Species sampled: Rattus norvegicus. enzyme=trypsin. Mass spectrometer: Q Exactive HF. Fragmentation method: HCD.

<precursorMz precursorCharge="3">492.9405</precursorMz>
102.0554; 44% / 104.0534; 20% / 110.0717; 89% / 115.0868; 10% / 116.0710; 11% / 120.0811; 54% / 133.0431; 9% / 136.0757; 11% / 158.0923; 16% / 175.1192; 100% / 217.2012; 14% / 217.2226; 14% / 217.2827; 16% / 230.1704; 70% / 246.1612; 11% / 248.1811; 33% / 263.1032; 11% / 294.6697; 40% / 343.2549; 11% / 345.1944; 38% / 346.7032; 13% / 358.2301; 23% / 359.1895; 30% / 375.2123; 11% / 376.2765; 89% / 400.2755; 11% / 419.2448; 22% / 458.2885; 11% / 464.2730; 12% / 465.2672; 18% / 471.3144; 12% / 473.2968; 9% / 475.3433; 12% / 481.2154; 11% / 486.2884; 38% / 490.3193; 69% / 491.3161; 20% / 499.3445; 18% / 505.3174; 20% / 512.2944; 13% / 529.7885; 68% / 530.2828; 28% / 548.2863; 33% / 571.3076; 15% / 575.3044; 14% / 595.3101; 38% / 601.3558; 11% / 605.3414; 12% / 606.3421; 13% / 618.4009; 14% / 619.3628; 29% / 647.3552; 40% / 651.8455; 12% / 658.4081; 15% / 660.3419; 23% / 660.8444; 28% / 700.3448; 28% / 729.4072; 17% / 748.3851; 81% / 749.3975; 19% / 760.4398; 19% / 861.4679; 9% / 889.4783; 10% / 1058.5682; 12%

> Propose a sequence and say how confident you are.
[TMT6plex]-SRDEIVEMIR, confident, 99%

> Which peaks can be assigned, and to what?
175.1192 -> y1; 230.1704 -> cleaved tag; 529.7885 -> b7^2; 102.0554 -> imm E; 294.6697 -> b3^2; 647.3552 -> y5; 595.3101 -> b8^2; 548.2863 -> y4; 359.1895 -> b4^2; 700.3448 -> b4-NH3; 419.2448 -> y3; 104.0534 -> imm M; 760.4398 -> y6; 465.2672 -> b6^2; 158.0923 -> y1-NH3; 571.3076 -> b3-NH3; 651.8455 -> b9^2; 1058.5682 -> b7; 889.4783 -> y7

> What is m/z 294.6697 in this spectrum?
The identity of the m/z 294.6697 peak is b3^2: the first 3 residues (SRD), charge 2+.

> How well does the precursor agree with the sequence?
The expected m/z is 492.9396, making the error +1.9 ppm.